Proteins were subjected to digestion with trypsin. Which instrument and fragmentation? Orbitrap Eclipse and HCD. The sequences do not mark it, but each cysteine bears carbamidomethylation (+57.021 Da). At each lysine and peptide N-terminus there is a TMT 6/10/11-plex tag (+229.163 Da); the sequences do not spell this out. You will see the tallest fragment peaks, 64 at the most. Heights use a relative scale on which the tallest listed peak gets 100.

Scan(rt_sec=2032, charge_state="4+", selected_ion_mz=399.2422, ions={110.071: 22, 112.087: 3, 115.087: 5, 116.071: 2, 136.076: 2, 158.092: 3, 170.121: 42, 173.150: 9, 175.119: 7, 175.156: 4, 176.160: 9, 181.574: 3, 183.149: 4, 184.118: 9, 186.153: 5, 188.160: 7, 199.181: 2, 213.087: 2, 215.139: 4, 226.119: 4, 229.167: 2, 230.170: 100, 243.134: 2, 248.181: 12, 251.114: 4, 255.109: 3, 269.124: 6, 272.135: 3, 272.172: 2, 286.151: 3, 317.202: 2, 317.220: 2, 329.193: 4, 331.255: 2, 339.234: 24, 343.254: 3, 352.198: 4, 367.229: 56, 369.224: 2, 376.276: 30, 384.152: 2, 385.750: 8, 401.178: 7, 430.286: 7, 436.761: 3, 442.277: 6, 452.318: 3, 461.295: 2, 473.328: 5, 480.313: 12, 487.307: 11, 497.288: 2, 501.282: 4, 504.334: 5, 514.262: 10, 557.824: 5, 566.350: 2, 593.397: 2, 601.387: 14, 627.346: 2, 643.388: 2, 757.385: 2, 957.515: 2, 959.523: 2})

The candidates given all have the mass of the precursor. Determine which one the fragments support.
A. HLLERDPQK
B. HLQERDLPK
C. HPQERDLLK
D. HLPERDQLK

Choice A, HLLERDPQK. Matched b and y ions by option: 11 for A, 6 for B, 3 for C and 5 for D.

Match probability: 0.99
Peak assignments:
ion	m/z
y1	376.276
y2	504.334
y3	601.387
y5++	436.761
y6++	501.282
y7++	557.824
b1	367.229
b1++	184.118
b2	480.313
b3	593.397
b6++	497.288
y2-NH3	487.307
a1	339.234
a2	452.318
int ERD	401.178
int LERD	514.262
imm H	110.071
imm R-NH3	112.087
cleaved tag	230.170